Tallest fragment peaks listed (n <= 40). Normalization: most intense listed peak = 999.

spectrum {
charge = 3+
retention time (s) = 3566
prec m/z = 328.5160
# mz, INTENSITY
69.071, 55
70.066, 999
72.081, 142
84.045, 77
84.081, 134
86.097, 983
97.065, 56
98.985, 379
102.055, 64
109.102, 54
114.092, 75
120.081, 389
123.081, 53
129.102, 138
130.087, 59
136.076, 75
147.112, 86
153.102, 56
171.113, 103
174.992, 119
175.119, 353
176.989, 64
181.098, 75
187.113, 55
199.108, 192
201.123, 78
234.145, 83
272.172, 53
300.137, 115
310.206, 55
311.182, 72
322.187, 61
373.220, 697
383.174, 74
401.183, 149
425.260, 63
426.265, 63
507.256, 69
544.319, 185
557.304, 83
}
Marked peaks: 70.066 [imm P] | 86.097 [imm L/I] | 373.220 [y3] | 175.119 [y1] | 199.108 [internal-PT] | 401.183 [b4] | 300.137 [b3] | 171.113 [internal-PT-CO] | 181.098 [internal-PT-H2O] | 383.174 [b4-H2O] | 187.113 [y3(2+)]
Possible sequences:
1) MAPTPIPTR: 80%

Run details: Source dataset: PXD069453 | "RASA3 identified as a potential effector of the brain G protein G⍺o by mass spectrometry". Organism: Mus musculus. The sample: material: whole brain lysate immunoprecipitate; treatment: anti-Gαo IP, GTPγS; dose: 100 µM nucleotide; extract: gel plug in-gel tryptic digest. Protease used: trypsin. Which instrument and fragmentation? Q Exactive Plus and HCD.